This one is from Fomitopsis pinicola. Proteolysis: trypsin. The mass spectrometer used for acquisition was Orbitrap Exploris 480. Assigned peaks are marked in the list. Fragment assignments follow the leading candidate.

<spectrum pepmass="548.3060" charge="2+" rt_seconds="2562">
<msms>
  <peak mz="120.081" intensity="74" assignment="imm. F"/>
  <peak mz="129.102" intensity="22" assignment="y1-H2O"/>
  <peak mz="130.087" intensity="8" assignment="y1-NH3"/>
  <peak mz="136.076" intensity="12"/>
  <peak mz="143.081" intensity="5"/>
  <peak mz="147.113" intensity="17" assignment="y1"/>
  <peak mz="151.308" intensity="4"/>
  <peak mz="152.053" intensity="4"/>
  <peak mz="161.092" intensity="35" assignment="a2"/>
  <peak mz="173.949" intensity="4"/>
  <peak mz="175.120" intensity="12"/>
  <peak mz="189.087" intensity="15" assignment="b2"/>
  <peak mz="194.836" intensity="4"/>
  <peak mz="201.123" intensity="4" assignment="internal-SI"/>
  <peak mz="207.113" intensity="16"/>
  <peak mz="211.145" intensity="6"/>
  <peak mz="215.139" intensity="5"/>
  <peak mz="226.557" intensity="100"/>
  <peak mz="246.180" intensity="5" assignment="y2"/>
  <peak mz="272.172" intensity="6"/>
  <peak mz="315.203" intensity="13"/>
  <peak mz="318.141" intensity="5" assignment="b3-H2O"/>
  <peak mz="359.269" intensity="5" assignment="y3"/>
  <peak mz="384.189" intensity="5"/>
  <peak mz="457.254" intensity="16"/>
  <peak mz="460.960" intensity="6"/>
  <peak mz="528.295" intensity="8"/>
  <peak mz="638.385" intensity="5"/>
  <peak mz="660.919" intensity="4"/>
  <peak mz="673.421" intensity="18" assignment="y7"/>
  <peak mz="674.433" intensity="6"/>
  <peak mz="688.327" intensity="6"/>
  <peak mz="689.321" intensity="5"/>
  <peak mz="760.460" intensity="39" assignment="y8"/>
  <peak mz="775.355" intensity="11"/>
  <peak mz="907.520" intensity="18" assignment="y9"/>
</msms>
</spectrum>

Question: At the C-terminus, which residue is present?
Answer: The residue is lysine (K).

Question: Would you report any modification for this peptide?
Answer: Modifications to report: none.

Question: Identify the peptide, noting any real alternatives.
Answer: TSFSGGSIIVK 99%

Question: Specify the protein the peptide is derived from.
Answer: Oxysterol-binding protein (DAEQUDRAFT_729880, A0A165NBB8, Daedalea quercina), residues 163 to 173; it is shared, with other genes numbering 1.

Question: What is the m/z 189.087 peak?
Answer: The annotation at m/z 189.087 is b2, which stands for the first 2 residues (TS), charge 1+.